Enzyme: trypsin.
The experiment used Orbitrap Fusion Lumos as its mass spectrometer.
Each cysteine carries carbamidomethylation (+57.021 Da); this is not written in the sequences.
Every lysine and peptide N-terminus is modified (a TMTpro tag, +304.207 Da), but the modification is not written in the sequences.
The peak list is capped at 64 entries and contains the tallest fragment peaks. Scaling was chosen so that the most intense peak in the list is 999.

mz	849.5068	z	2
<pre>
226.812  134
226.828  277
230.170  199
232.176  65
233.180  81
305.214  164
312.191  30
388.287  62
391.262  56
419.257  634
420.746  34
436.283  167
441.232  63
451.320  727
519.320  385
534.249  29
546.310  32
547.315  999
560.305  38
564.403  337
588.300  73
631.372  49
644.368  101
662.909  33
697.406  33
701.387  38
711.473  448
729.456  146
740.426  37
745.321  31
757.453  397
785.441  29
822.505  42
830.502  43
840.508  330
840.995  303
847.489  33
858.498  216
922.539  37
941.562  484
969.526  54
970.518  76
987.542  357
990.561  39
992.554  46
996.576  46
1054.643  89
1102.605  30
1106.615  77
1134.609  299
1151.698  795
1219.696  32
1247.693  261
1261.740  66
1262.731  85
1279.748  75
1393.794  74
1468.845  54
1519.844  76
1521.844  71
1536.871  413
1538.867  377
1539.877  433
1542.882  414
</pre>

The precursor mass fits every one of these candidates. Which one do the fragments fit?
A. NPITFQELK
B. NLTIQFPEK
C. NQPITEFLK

NQPITEFLK, labeled C. b and y ions matched to peaks: 6 for A, 4 for B and 16 for C.

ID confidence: firm, 99%
Ions assigned:
ion	m/z
whole tag	305.214
int(PIT)	312.191
a1	391.262
b1	419.257
int(PITE)	441.232
y1	451.320
a2	519.320
b2	547.315
y2	564.403
int(PITEF)	588.300
y8-H2O++	631.372
b3	644.368
int(PITEFL)	701.387
y3	711.473
a4	729.456
b4-NH3	740.426
b4	757.453
y4-H2O	822.505
a5	830.502
y4	840.508
prec-NH3++	840.995
b5	858.498
y5	941.562
b6-H2O	969.526
b6-NH3	970.518
b6	987.542
y6	1054.643
a7	1106.615
b7	1134.609
y7	1151.698
a8	1219.696
b8	1247.693
y8-H2O	1261.740
y8-NH3	1262.731
y8	1279.748